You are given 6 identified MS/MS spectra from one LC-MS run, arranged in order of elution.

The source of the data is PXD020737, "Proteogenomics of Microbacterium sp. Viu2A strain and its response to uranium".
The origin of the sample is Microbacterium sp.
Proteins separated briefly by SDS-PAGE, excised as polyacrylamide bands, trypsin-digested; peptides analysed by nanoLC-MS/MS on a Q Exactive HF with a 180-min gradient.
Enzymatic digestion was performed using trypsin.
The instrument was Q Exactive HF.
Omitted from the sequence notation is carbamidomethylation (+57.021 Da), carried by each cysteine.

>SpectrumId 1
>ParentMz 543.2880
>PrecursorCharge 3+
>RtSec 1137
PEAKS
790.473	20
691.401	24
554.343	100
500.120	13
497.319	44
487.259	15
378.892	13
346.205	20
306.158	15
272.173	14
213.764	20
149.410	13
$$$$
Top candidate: APHM[+15.9949]TGGGIVHGPKPR
Confidence: 0.90
Other contenders: none
Residues whose order the peaks leave open: A1-P2, M4-I9, P13-K14, P15-R16
Assigned peaks:
272.173	y2
497.319	y4
554.343	y5
691.401	y6
346.205	y6(2+)
790.473	y7
487.259	y14(3+)
306.158	b3

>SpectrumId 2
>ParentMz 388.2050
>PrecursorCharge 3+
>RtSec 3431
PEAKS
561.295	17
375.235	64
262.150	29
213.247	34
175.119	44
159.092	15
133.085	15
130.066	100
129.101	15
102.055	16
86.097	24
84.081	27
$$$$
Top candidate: KWWTGEISR
Confidence: 0.99
Other contenders: none
Residues whose order the peaks leave open: K1-T4, G5-E6
Assigned peaks:
175.119	y1
262.150	y2
375.235	y3
561.295	y5
84.081	Imm-K-NH3
86.097	Imm-L/I
102.055	Imm-E
159.092	Imm-W

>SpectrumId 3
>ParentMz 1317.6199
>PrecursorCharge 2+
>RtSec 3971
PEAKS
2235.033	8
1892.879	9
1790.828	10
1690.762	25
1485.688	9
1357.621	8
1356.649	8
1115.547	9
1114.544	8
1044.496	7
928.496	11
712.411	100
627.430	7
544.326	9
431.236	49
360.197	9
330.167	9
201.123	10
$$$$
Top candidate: TVEAPSGTTTGFENQADTDPAIAANR
Confidence: 0.90
Other contenders: none
Residues whose order the peaks leave open: T1-V2, A4-T9, T10-F12, N14-Q15, A16-D17, T18-D19, P20-A21, A24-R26
Assigned peaks:
360.197	y3
431.236	y4
544.326	y5
712.411	y7
928.496	y9
1114.544	y11
1356.649	y13
1485.688	y14
1790.828	y17
201.123	b2
330.167	b3
1115.547	y11 13C

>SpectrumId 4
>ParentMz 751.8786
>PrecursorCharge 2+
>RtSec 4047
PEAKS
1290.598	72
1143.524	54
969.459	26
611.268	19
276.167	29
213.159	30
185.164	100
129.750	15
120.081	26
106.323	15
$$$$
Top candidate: LVFSSSATVYGDTR
Confidence: 0.90
Other contenders: none
Residues whose order the peaks leave open: L1-V2, S6-V9, Y10-D12, T13-R14
Assigned peaks:
276.167	y2
611.268	y5
969.459	y9
1143.524	y11
1290.598	y12
213.159	b2
185.164	a2
120.081	Imm-F

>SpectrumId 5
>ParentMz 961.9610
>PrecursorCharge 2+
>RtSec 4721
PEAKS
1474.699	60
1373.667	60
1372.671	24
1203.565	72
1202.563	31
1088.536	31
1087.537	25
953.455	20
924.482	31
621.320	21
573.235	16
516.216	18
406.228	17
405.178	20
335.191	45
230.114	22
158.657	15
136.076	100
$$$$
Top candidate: QTGYTGLDYGFVNTASTK
Confidence: 0.90
Other contenders: none
Residues whose order the peaks leave open: Q1-T2, G3-T5, G6-L7, G10-V12, N13-T14, S16-K18
Assigned peaks:
335.191	y3
406.228	y4
621.320	y6
924.482	y9
1087.537	y10
1202.563	y11
1372.671	y13
230.114	b2
136.076	Imm-Y
1088.536	y10 13C

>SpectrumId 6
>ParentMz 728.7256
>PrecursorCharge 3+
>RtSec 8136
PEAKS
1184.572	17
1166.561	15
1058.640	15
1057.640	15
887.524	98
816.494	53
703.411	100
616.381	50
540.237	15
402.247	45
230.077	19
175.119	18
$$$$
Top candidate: GGDAGTVGAVAAEAGIALSTLVQR
Confidence: 0.90
Other contenders: none
Residues whose order the peaks leave open: G1-D3, A4-A14, T20-L21, V22-Q23
Assigned peaks:
175.119	y1
402.247	y3
616.381	y5
703.411	y6
816.494	y7
887.524	y8
1057.640	y10
230.077	b3
1184.572	b15
540.237	b7-H2O
1166.561	b15-H2O
1058.640	y10 13C